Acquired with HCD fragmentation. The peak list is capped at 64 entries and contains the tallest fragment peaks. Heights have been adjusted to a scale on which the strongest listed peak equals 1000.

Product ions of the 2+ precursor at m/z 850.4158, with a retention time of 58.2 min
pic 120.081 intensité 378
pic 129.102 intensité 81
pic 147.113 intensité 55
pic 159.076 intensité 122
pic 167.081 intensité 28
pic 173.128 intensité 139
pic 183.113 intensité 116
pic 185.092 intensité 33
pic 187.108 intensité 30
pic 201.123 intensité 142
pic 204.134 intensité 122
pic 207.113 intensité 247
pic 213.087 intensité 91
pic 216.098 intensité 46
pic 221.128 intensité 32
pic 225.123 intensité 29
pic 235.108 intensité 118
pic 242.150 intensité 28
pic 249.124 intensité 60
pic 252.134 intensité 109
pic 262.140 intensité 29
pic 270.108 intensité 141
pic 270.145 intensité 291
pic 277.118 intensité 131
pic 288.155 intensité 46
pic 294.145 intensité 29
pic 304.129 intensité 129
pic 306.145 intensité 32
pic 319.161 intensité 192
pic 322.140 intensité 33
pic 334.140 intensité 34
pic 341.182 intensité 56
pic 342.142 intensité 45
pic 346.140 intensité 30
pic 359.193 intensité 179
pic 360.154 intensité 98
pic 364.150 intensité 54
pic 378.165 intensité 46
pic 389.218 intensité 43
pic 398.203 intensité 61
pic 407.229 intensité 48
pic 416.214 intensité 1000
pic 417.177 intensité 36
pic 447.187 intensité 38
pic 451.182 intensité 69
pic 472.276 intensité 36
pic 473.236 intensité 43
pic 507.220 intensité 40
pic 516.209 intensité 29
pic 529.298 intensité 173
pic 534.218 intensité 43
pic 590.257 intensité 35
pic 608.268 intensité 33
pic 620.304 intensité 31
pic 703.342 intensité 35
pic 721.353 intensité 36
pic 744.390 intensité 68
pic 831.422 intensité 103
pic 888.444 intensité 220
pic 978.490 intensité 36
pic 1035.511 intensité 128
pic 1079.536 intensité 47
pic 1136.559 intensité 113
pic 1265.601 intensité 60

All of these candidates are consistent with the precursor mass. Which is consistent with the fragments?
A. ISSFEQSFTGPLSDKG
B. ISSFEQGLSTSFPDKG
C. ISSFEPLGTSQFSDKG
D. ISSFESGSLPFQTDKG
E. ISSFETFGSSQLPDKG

E (ISSFETFGSSQLPDKG). Matched b and y ions by option: 6 for A, 7 for B, 7 for C, 6 for D and 12 for E.

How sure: very high
Fragment ions: imm. F = 120.081 | a2+ = 173.128 | b2-H2O+ = 183.113 | int PD-CO = 185.092 | y2-NH3+ = 187.108 | b2+ = 201.123 | y2+ = 204.134 | int SF-CO = 207.113 | int PD = 213.087 | int SQ = 216.098 | int TF-CO = 221.128 | int SF = 235.108 | int QL = 242.150 | int TF = 249.124 | b3-H2O+ = 270.145 | int FE = 277.118 | b3+ = 288.155 | int SSF-H2O = 304.129 | int TFG = 306.145 | y3+ = 319.161 | int SSF = 322.140 | int PDK = 341.182 | int SFE-H2O = 346.140 | int GSSQ = 360.154 | int SFE = 364.150 | int FET = 378.165 | y4-H2O+ = 398.203 | y4+ = 416.214 | int SSFE = 451.182 | y5+ = 529.298 | y7+ = 744.390 | y8+ = 831.422 | y9+ = 888.444 | y10+ = 1035.511 | y11+ = 1136.559 | y12+ = 1265.601